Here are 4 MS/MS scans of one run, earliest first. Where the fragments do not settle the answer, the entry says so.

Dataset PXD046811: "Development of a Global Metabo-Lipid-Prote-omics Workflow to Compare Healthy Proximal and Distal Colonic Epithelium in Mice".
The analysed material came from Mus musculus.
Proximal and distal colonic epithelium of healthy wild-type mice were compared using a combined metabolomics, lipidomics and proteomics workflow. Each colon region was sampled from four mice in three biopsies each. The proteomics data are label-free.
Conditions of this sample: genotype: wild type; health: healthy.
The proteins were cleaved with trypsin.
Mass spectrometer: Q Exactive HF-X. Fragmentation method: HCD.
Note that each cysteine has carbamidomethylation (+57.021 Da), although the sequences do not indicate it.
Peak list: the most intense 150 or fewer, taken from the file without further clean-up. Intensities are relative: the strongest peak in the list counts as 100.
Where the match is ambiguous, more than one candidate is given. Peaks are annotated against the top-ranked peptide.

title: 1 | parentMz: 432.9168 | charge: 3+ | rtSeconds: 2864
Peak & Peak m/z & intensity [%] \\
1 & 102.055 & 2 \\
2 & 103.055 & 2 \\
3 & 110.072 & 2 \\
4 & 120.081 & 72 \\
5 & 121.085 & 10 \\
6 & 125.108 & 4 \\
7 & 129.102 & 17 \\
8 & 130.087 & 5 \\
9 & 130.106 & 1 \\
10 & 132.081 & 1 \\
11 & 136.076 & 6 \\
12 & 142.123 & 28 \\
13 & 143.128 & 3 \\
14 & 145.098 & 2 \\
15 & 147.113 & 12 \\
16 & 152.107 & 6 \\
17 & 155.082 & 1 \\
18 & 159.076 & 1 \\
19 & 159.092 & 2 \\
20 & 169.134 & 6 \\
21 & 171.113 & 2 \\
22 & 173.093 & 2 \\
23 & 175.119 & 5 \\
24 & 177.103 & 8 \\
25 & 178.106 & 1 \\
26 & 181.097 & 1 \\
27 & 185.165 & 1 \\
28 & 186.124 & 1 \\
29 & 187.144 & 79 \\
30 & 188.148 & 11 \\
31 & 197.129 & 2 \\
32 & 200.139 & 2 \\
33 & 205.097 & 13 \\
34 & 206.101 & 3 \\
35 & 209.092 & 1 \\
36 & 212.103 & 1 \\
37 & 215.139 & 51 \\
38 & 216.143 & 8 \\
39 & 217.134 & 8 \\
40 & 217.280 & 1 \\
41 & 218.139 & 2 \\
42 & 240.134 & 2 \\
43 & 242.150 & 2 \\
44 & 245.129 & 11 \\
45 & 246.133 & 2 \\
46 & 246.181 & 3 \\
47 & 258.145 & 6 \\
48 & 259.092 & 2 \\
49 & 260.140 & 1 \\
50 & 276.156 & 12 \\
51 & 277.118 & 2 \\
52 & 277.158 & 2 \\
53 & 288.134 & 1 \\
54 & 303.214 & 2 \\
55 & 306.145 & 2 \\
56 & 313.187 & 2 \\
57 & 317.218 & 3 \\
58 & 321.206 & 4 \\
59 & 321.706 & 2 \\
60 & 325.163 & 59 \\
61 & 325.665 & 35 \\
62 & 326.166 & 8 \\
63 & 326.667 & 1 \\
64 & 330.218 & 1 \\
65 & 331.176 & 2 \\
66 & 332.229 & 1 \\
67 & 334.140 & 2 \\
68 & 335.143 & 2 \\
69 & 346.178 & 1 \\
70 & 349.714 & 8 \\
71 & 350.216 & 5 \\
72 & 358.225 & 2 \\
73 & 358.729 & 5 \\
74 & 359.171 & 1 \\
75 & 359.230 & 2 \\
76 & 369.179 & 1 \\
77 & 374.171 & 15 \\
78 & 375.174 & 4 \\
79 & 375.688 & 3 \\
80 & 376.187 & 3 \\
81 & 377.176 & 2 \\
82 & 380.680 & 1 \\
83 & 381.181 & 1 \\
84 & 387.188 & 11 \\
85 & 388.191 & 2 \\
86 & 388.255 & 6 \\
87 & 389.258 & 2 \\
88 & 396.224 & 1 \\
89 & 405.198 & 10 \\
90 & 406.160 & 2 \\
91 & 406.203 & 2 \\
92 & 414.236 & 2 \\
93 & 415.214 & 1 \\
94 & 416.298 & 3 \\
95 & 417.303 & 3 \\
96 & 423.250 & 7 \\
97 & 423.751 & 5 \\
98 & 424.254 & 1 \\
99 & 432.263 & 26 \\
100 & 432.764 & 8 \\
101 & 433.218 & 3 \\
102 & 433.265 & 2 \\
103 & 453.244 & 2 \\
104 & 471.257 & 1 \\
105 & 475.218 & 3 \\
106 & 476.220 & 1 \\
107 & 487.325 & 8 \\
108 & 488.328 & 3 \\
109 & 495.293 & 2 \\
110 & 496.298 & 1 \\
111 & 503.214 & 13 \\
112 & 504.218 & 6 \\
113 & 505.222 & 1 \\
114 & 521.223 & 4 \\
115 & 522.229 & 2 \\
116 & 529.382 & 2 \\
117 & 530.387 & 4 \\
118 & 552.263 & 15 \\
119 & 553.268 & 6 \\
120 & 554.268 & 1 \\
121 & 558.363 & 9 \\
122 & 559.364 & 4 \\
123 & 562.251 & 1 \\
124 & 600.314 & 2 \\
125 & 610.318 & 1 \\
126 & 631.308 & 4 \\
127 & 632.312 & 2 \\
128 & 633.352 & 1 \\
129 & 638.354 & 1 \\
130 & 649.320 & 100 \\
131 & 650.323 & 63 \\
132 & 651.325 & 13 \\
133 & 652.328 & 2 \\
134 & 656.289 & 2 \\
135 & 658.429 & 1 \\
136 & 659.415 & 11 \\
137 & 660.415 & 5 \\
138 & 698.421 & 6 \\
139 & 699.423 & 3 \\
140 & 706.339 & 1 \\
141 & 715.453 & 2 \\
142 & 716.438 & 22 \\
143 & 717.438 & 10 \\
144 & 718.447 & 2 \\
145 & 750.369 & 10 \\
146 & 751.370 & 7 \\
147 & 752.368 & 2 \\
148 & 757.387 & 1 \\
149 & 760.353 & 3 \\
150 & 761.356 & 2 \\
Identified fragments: 147.113 [y1 +K] | 332.229 [y3 +GK] | 495.293 [y4 +Y] | 610.318 [y5 +D] | 757.387 [y6 +F] | 129.102 [y1-H2O] | 130.087 [y1-NH3] | 120.081 [immonium F] | 136.076 [immonium Y] | 121.085 [immonium F isotope] | 130.106 [y1-H2O isotope] | 496.298 [y4 isotope]
Proposed sequence: LKVAQFDYGKK 90%
Chemical formula: C61H97N15O16

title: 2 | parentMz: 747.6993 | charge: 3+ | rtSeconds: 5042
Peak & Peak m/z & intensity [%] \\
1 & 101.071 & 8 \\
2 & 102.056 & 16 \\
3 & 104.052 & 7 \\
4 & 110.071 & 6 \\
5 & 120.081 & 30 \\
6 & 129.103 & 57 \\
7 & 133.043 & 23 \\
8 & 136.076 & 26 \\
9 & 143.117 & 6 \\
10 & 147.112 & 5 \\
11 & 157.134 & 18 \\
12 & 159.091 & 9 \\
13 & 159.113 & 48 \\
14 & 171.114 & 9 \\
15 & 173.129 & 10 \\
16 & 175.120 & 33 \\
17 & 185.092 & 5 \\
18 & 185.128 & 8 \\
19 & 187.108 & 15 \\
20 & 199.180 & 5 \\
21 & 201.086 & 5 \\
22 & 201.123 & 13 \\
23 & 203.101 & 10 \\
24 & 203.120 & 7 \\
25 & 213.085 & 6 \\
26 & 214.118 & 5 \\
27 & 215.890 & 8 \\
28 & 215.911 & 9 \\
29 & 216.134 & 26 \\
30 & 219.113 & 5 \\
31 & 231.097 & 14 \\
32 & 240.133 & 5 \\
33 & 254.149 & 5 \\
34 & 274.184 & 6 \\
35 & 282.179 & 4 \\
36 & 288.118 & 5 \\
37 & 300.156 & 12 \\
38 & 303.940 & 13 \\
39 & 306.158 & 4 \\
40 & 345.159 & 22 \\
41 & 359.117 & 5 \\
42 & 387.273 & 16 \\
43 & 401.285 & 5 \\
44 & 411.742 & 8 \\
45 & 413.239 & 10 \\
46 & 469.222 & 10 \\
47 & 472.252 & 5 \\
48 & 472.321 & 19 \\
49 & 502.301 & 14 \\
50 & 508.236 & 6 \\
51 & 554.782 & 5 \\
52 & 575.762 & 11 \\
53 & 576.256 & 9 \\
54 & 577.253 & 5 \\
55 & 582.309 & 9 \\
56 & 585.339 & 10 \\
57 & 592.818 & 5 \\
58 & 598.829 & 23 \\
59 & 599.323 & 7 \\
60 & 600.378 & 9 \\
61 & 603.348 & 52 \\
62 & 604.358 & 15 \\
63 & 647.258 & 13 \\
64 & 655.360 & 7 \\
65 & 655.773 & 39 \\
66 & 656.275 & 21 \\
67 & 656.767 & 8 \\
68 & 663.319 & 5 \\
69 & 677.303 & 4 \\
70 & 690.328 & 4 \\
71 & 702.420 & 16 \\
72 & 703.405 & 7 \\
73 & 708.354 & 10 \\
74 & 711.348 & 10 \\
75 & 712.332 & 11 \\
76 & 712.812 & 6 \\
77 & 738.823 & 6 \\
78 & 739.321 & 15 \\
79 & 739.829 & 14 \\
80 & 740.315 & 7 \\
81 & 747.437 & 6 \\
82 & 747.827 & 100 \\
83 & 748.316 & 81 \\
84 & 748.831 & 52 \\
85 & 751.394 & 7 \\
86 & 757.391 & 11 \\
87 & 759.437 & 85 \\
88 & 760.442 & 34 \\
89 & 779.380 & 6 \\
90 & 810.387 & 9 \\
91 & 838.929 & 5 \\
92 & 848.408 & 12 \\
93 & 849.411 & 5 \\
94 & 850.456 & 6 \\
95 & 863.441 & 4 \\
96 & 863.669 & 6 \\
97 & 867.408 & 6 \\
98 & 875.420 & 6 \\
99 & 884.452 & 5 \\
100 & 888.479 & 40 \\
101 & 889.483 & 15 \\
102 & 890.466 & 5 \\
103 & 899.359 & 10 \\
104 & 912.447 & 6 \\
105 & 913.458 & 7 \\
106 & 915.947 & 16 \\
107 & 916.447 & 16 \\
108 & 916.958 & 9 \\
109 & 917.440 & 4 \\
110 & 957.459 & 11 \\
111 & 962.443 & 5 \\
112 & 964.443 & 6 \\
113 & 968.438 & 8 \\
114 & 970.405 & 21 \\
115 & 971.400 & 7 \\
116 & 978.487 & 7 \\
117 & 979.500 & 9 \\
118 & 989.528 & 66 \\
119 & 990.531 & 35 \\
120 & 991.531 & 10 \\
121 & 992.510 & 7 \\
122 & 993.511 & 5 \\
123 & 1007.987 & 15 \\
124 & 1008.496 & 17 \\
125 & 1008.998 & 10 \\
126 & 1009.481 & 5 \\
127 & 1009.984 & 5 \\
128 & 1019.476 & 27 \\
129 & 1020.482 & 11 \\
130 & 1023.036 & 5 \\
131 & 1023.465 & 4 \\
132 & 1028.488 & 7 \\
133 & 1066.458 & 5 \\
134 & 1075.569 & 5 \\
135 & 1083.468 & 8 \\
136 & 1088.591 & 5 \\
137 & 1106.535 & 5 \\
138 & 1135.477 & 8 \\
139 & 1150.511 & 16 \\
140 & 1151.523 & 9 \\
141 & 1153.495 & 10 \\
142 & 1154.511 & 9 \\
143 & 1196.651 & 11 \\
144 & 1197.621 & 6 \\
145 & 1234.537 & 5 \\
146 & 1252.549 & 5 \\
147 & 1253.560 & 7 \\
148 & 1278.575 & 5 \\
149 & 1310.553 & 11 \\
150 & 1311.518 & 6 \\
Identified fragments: 175.120 [y1 +R] | 274.184 [y2 +V] | 387.273 [y3 +L] | 502.301 [y4 +D] | 603.348 [y5 +T] | 702.420 [y6 +V] | 759.437 [y7 +G] | 888.479 [y8 +E] | 989.528 [y9 +T] | 1088.591 [y10 +V] | 216.134 [b2 +SK] | 508.236 [b4 +EY] | 708.354 [b6 +SI] | 779.380 [b7 +A] | 1066.458 [b10 +GDD] | 1153.495 [b11 +S] | 1252.549 [b12 +V] | 677.303 [b13^2 +T] | 585.339 [y5-H2O] | 1135.477 [b11-H2O] | 1234.537 [b12-H2O] | 751.394 [a7] | 288.118 [int TEG] | 102.056 [immonium E] | 136.076 [immonium Y] | 760.442 [y7 isotope] | 889.483 [y8 isotope] | 990.531 [y9 isotope] | 991.531 [y9 2nd isotope] | 1253.560 [b12 isotope]
Proposed sequence: SKEYSIAGDDSVTEGVTDLVR 99%
Chemical formula: C94H153N25O38

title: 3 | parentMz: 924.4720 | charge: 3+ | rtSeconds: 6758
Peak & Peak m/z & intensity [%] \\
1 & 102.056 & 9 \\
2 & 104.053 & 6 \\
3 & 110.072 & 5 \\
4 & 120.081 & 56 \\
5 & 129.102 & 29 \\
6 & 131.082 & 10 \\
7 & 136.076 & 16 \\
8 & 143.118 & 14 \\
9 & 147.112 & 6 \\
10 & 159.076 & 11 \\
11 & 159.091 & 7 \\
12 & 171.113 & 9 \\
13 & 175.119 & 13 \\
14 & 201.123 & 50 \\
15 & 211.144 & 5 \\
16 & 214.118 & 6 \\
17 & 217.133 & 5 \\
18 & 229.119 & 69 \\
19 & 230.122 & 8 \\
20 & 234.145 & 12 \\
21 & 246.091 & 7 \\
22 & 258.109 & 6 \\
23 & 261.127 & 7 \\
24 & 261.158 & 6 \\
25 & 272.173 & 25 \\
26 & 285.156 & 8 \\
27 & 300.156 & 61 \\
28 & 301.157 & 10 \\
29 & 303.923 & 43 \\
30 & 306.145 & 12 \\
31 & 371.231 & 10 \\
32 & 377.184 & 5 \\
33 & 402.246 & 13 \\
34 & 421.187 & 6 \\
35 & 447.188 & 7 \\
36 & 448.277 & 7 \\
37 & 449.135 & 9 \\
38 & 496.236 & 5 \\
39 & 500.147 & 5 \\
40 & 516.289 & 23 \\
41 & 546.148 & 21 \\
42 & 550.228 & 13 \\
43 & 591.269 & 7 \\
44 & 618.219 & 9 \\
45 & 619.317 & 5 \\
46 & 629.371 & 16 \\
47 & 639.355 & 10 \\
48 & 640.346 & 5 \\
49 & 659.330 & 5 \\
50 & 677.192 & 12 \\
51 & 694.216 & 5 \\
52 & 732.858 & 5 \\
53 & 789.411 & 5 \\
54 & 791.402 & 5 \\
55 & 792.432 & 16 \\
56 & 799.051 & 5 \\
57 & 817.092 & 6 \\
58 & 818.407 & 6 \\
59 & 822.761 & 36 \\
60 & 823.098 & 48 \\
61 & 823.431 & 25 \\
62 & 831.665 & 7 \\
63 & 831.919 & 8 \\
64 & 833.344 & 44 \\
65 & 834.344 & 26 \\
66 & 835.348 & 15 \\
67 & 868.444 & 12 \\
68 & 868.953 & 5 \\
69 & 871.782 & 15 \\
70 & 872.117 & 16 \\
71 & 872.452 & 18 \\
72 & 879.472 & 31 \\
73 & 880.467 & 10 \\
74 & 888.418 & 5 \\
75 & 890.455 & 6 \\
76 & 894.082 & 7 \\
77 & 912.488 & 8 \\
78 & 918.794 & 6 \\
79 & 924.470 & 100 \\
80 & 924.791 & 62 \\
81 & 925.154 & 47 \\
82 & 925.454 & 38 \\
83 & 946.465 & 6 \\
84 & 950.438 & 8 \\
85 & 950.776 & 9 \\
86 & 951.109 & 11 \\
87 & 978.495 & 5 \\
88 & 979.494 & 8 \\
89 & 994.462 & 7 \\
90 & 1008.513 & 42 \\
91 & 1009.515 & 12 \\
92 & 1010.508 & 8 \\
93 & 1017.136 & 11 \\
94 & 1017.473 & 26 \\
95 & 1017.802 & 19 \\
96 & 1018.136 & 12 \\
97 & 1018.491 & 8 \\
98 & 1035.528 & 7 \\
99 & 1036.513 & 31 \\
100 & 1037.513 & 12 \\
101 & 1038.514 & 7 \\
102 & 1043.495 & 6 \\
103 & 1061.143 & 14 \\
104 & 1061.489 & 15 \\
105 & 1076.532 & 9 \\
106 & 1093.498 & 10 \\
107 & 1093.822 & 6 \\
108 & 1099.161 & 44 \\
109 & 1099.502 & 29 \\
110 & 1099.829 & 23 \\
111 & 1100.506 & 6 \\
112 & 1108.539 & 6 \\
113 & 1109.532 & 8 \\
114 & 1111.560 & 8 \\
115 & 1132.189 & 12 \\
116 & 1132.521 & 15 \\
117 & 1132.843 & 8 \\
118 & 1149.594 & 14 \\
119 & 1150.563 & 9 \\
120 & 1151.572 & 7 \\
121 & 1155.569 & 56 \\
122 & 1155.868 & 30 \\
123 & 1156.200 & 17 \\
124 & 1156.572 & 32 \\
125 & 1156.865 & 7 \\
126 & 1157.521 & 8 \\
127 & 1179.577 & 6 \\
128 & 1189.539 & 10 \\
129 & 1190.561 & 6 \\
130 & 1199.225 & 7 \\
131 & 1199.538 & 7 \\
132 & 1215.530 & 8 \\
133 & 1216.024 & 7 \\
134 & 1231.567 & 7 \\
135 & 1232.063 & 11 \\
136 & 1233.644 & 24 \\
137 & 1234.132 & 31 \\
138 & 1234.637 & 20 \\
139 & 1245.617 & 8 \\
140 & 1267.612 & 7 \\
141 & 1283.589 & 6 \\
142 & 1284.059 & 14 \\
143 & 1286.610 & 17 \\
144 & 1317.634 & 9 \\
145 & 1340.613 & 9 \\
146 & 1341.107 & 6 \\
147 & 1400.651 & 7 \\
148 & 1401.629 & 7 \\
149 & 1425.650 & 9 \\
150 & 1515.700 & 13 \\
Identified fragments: 147.112 [y1 +K] | 234.145 [y2 +S] | 448.277 [y4 +TI] | 791.402 [y7 +IDD] | 979.494 [y9 +ST] | 1036.513 [y10 +G] | 1149.594 [y11 +I] | 639.355 [y12^2 +K] | 1111.560 [y21^2] | 1233.644 [y23^2 +PF] | 822.761 [y23^3] | 871.782 [y24^3 +F] | 159.076 [b2 +SA] | 306.145 [b3 +F] | 1179.577 [b11] | 868.444 [b16^2] | 129.102 [y1-H2O] | 1018.491 [y10-H2O] | 131.082 [a2] | 1151.572 [a11] | 918.794 [prec-NH3^3] | 924.470 [prec^3] | 102.056 [immonium E] | 120.081 [immonium F] | 823.098 [y23^3 isotope] | 823.431 [y23^3 2nd isotope] | 868.953 [b16^2 isotope] | 872.117 [y24^3 isotope] | 872.452 [y24^3 2nd isotope] | 1037.513 [y10 isotope] | 1038.514 [y10 2nd isotope]
Proposed sequence: SAFPFSDKLGELSDKIGSTIDDTISK 90%
Chemical formula: C122H195N29O44

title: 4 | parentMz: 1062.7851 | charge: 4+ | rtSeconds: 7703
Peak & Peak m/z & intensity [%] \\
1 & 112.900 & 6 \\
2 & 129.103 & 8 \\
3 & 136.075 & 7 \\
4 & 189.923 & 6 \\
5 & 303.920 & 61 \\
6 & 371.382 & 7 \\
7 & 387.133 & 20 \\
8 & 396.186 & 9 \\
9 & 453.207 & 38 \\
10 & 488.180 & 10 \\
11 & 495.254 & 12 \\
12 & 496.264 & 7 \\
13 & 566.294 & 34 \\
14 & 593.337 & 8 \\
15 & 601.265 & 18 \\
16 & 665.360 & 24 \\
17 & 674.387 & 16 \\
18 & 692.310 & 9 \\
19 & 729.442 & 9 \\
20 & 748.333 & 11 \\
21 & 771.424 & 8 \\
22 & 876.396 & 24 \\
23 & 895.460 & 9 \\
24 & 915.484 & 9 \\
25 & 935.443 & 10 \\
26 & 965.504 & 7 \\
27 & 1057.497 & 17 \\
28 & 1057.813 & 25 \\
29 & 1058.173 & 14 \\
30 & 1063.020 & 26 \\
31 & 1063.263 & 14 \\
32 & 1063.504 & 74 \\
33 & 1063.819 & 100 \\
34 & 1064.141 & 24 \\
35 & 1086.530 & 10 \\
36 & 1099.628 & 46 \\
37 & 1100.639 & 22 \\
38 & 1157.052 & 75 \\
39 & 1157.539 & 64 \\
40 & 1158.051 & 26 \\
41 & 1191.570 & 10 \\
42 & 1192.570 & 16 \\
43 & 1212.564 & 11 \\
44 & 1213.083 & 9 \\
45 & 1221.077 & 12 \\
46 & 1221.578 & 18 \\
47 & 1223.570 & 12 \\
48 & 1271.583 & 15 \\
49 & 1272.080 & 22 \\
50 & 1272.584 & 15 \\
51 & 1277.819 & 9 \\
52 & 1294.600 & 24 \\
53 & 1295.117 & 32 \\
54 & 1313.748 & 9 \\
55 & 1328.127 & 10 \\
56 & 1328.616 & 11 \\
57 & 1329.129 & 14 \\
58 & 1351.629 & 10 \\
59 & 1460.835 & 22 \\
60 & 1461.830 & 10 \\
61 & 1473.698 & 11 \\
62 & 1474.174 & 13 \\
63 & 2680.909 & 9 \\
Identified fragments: 495.254 [y4] | 1191.570 [y20^2] | 1271.583 [y21^2 +C] | 1328.127 [y22^2 +I] | 1473.698 [y24^2 +YQ] | 674.387 [b6] | 593.337 [b11-H2O^2] | 136.075 [immonium Y] | 1272.080 [y21^2 isotope] | 1272.584 [y21^2 2nd isotope]
Proposed sequence: GLLDKFPLFTAVYQICYEGRPVTQMLSCLQSHPEHI 60% / anything else 40%
Probable co-eluting peptide: CPETLFQPSFIGMESAGIHETTYNSIMK (3+), giving 387.133 [b3] | 488.180 [b4] | 601.265 [b5] | 748.333 [b6] | 876.396 [b7] | 1223.570 [y10]